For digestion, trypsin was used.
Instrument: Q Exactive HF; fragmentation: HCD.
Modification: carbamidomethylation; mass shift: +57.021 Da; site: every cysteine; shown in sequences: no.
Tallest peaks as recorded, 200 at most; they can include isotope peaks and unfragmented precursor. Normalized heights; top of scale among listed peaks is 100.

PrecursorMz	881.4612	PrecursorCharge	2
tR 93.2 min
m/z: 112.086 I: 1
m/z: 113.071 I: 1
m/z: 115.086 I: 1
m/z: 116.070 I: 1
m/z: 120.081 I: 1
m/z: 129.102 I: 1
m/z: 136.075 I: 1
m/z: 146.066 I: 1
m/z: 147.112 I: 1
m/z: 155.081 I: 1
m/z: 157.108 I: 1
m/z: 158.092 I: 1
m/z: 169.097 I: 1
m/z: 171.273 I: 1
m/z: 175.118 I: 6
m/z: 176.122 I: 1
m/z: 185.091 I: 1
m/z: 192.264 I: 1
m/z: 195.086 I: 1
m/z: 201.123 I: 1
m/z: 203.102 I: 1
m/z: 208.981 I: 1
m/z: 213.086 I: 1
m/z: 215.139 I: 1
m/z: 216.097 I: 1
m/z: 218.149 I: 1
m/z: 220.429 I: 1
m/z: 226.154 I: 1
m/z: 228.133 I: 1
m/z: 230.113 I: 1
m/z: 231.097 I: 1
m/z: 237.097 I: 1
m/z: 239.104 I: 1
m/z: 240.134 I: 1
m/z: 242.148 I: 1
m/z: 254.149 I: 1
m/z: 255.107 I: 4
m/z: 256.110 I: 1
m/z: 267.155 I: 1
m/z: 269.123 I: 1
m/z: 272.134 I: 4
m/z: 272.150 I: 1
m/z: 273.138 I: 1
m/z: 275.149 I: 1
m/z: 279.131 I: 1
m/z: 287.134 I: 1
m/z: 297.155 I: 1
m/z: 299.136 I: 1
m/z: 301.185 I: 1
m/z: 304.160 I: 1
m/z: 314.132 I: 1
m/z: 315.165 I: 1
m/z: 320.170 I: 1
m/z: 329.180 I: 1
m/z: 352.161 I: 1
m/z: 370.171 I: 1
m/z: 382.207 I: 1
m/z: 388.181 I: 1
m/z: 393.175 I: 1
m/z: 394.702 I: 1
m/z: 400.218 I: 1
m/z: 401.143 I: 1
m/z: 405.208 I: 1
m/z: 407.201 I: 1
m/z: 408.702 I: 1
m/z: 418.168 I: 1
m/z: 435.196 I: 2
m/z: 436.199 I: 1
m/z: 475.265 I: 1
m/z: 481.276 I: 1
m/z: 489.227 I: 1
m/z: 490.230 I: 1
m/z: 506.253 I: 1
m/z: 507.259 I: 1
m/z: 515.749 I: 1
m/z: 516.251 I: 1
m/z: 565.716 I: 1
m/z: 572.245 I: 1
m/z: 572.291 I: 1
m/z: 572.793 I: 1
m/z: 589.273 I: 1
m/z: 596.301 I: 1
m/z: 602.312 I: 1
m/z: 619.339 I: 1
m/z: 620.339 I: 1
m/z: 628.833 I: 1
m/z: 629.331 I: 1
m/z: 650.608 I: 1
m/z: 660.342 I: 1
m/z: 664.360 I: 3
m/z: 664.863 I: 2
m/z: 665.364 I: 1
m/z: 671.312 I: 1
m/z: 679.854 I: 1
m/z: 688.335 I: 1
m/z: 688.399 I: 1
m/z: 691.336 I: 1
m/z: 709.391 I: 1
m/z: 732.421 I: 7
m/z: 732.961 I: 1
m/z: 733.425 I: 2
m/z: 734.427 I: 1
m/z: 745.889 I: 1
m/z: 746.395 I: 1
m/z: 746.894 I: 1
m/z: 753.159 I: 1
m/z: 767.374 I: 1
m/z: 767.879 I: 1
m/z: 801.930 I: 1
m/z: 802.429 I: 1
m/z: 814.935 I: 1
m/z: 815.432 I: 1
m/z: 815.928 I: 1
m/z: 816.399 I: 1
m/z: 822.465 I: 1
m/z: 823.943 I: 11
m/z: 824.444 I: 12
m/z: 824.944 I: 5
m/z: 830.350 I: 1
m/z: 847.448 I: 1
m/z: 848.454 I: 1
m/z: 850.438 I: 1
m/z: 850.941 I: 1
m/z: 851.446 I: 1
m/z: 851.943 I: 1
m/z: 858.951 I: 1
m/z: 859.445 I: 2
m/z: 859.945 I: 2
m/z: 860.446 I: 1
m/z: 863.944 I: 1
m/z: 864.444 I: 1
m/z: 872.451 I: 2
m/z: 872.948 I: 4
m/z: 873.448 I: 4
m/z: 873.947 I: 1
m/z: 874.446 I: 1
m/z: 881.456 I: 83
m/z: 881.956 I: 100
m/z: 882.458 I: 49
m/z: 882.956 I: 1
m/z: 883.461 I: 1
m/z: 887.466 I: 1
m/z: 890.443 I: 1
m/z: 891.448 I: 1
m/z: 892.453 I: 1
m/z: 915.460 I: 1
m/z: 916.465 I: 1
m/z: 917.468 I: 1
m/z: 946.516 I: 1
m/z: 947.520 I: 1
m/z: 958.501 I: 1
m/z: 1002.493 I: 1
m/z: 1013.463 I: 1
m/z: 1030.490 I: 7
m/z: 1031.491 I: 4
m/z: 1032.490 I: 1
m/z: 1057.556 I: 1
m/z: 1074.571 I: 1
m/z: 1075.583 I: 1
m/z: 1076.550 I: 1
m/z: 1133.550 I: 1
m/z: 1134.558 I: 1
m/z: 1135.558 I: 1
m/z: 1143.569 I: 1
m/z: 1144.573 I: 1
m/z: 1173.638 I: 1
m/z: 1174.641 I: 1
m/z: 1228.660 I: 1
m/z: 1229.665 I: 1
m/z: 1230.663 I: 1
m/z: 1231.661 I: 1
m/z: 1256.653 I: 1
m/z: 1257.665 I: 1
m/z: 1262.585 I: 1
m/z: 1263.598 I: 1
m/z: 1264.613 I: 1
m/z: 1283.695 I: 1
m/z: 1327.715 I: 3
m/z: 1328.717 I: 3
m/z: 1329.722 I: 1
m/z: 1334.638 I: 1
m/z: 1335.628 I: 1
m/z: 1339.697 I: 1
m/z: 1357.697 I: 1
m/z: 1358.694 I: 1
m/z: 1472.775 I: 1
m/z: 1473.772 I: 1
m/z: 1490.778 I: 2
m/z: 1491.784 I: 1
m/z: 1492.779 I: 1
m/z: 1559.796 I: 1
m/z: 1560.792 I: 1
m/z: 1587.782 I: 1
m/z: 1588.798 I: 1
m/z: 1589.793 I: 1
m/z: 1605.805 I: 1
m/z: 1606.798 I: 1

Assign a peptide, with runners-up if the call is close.
DRYPGVQVDILTTER
Estimated probability: 99%

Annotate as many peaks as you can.
112.086 [imm. R-NH3] | 136.075 [imm. Y] | 155.081 [int PG] | 157.108 [y1-H2O] | 158.092 [y1-NH3] | 175.118 [y1] | 176.122 [y1 M+1] | 185.091 [int TT-H2O] | 203.102 [int TT] | 213.086 [int TE-H2O] | 215.139 [int LT] | 228.133 [int VQ] | 231.097 [int TE] | 254.149 [int PGV] | 255.107 [b2-NH3] | 256.110 [b2-NH3 M+1] | 272.134 [b2] | 273.138 [b2 M+1] | 287.134 [y2-NH3] | 304.160 [y2] | 320.170 [int RY] | 382.207 [int PGVQ] | 388.181 [y3-NH3] | 405.208 [y3] | 407.201 [a3] | 408.702 [b7 2+] | 418.168 [b3-NH3] | 435.196 [b3] | 436.199 [b3 M+1] | 481.276 [int PGVQV] | 489.227 [y4-NH3] | 490.230 [y4-NH3 M+1] | 506.253 [y4] | 507.259 [y4 M+1] | 515.749 [b9 2+] | 516.251 [b9 2+ M+1] | 572.245 [b5-NH3] | 572.291 [b10 2+] | 572.793 [b10 2+ M+1] | 589.273 [b5] | 596.301 [int PGVQVD] | 602.312 [y5-NH3] | 619.339 [y5] | 620.339 [y5 M+1] | 628.833 [b11 2+] | 629.331 [b11 2+ M+1] | 660.342 [a6] | 664.360 [y12 2+] | 664.863 [y12 2+ M+1] | 665.364 [y12 2+ M+2] | 671.312 [b6-NH3] | 688.335 [b6] | 732.421 [y6] | 733.425 [y6 M+1] | 734.427 [y6 M+2] | 745.889 [y13 2+] | 746.395 [y13 2+ M+1] | 746.894 [y13 2+ M+2] | 814.935 [y14-H2O 2+] | 815.432 [y14-NH3 2+] | 815.928 [y14-NH3 2+ M+1] | 816.399 [b7] | 823.943 [y14 2+] | 824.444 [y14 2+ M+1] | 824.944 [y14 2+ M+2] | 847.448 [y7] | 848.454 [y7 M+1] | 872.451 [precursor-H2O 2+] | 872.948 [precursor-NH3 2+] | 873.448 [precursor-NH3 2+ M+1] | 873.947 [precursor-NH3 2+ M+2] | 874.446 [precursor-NH3 2+ M+3] | 881.456 [precursor 2+] | 881.956 [precursor 2+ M+1] | 882.458 [precursor 2+ M+2] | 882.956 [precursor 2+ M+3] | 887.466 [a8] | 915.460 [b8] | 916.465 [b8 M+1] | 917.468 [b8 M+2] | 946.516 [y8] | 947.520 [y8 M+1] | 1002.493 [a9] | 1013.463 [b9-NH3] | 1030.490 [b9] | 1031.491 [b9 M+1] | 1032.490 [b9 M+2] | 1057.556 [y9-NH3] | 1074.571 [y9] | 1075.583 [y9 M+1] | 1143.569 [b10] | 1144.573 [b10 M+1] | 1173.638 [y10] | 1174.641 [y10 M+1] | 1228.660 [a11] | 1229.665 [a11 M+1] | 1230.663 [y11] | 1231.661 [y11 M+1] | 1256.653 [b11] | 1257.665 [b11 M+1] | 1327.715 [y12] | 1328.717 [y12 M+1] | 1329.722 [y12 M+2] | 1339.697 [b12-H2O] | 1357.697 [b12] | 1358.694 [b12 M+1] | 1472.775 [y13-H2O] | 1473.772 [y13-H2O M+1] | 1490.778 [y13] | 1491.784 [y13 M+1] | 1492.779 [y13 M+2] | 1559.796 [a14] | 1560.792 [a14 M+1] | 1587.782 [b14] | 1588.798 [b14 M+1] | 1589.793 [b14 M+2]
Probably mixed in: VSAGLAENQSLSEAWAK, 2+, precursor 880.94. Ions: 147.112 [y1] | 218.149 [y2] | 315.165 [b4] | 475.265 [y4] | 691.336 [y6] | 891.448 [y8] | 1133.550 [y10]